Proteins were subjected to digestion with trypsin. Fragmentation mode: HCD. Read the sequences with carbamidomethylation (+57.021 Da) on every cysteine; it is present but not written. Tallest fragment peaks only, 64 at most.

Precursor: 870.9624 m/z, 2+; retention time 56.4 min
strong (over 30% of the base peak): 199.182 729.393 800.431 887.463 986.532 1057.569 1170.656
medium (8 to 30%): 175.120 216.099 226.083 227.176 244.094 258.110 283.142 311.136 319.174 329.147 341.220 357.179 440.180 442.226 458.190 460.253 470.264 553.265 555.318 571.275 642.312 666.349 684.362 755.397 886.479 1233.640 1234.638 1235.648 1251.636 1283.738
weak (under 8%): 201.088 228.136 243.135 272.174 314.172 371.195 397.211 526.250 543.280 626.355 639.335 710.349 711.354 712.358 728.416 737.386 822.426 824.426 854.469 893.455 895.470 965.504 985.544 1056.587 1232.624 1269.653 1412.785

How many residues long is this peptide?
It has 18 residues.

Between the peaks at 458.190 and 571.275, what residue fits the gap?
With a residue mass of 113.084, leucine or isoleucine (L/I) matches the gap of 113.085.

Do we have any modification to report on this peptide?
Yes, the peptide has deamidation on Q15.

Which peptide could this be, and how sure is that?
EAGAELLAVSAPALQ[Deamidated]GSR (0.99)

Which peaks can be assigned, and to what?
y1 at 175.120 | int LL-CO at 199.182 | b2 at 201.088 | int LL at 227.176 | int EL at 243.135 | b3 at 258.110 | b4-H2O at 311.136 | int AEL at 314.172 | y3 at 319.174 | b4 at 329.147 | int GAEL at 371.195 | b5-H2O at 440.180 | b5 at 458.190 | a6 at 543.280 | b6-H2O at 553.265 | b6 at 571.275 | b7-H2O at 666.349 | b7 at 684.362 | y7 at 729.393 | b8-H2O at 737.386 | b8 at 755.397 | y8 at 800.431 | b9 at 854.469 | y9 at 887.463 | y10 at 986.532 | y11 at 1057.569 | y12 at 1170.656 | y13 at 1283.738 | y14 at 1412.785

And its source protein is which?
ATPase family gene 2 protein homolog B (AFG2B, Q9BVQ7), residues 257 to 274.

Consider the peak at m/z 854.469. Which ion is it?
mz=854.469; ion=b9; description=the first 9 residues (EAGAELLAV), charge 1+